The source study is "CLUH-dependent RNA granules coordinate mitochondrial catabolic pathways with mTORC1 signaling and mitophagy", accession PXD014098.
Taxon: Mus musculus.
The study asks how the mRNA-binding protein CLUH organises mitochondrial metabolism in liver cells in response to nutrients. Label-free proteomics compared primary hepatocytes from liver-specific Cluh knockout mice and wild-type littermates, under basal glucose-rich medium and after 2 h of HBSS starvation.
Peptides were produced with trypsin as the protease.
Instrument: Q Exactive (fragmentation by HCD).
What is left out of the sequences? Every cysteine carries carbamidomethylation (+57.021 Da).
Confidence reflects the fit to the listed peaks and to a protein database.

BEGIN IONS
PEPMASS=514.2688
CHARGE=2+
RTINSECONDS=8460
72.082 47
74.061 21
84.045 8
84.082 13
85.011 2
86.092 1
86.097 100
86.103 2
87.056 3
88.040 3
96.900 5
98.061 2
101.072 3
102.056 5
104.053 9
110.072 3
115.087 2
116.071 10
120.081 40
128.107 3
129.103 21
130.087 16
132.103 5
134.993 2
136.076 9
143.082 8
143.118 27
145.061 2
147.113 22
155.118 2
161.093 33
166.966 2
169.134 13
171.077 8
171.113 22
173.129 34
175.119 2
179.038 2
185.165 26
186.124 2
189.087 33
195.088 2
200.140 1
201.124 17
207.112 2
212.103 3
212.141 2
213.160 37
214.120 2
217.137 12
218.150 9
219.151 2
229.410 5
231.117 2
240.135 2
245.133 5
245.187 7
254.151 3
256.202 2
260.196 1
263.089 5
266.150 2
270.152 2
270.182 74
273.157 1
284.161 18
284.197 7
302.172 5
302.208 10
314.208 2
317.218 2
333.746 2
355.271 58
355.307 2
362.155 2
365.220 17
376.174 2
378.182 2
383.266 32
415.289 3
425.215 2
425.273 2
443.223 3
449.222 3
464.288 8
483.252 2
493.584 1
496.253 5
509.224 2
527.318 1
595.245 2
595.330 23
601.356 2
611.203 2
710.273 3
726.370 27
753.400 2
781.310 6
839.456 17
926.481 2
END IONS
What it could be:
1. TSLMMVFAK, 0.99
Modified residues: none | Chemical formula: C46H78N10O12S2 | Theoretical neutral mass: 1026.5242 Da | Backbone bonds with an ion: 8 of 8 | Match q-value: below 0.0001 | From protein: Rho-related GTP-binding protein RhoD (Rhod, P97348) | Species: Mus musculus | Observed mass: 1026.523 Da | Order taken from the database: none
Fragment matches: 72.08 imm. V | 74.06 a1+ | 84.08 imm. K-NH3 | 86.10 imm. L/I | 104.05 imm. M | 120.08 imm. F | 129.10 y1-H2O+ | 130.09 y1-NH3+ | 147.11 y1+ | 161.09 a2+ | 171.08 b2-H2O+ | 189.09 b2+ | 200.14 y2-H2O+ | 201.12 y2-NH3+ | 217.14 internal LM-CO | 218.15 y2+ | 231.12 internal MV | 245.13 internal LM | 263.09 internal MM | 284.16 b3-H2O+ | 302.17 b3+ | 362.16 internal MMV | 365.22 y3+ | 376.17 internal LMM | 449.22 internal MVFA | 464.29 y4+ | 509.22 internal MMVF | 595.33 y5+ | 726.37 y6+ | 839.46 y7+ | 926.48 y8+